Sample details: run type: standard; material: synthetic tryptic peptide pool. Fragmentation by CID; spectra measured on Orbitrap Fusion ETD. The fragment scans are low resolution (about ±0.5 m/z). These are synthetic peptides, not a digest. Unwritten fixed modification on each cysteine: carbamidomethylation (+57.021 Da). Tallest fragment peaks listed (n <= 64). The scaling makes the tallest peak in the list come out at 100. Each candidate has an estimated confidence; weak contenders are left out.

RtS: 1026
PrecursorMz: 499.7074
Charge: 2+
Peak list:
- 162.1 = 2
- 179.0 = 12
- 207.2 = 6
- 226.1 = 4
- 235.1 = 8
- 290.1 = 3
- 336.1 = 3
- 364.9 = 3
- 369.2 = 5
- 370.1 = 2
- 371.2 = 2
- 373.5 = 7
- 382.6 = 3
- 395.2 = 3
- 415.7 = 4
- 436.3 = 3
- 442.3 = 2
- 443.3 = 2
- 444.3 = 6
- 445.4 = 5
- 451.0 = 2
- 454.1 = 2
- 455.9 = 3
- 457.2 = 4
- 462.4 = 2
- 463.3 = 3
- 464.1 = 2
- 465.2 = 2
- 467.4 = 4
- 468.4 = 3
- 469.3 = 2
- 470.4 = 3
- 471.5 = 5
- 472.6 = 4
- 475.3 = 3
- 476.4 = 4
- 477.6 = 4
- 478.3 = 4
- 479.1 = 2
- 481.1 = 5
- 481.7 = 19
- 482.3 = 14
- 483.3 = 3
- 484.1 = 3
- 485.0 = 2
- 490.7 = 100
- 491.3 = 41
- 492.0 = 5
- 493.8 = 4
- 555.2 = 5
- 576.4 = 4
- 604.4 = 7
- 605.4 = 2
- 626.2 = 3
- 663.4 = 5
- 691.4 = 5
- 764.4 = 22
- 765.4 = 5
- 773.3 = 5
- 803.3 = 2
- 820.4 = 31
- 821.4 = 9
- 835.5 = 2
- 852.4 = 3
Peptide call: KPFACSEC
Probability: 0.99
Competing matches: n/a
Chemical formula: C41H63N11O14S2; Intensity explained: 46%; Backbone bonds with an ion: 6 of 7; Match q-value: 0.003; Measured neutral mass: 997.400 Da; Specificity: one end was not made by the enzyme; Residues the ladder does not order: K1-P2
Annotated peaks: 490.7 (prec-H2O^2); 820.4 (b7); 179.0 (y1); 821.4 (b7 13C); 604.4 (b5); 444.3 (b4); 663.4 (a6); 555.2 (y4); 691.4 (b6); 773.3 (y6); 226.1 (b2); 576.4 (a5); 395.2 (y3); 626.2 (y5); 852.4 (y7-H2O); 290.1 (y2-H2O); 803.3 (b7-NH3); 605.4 (b5 13C)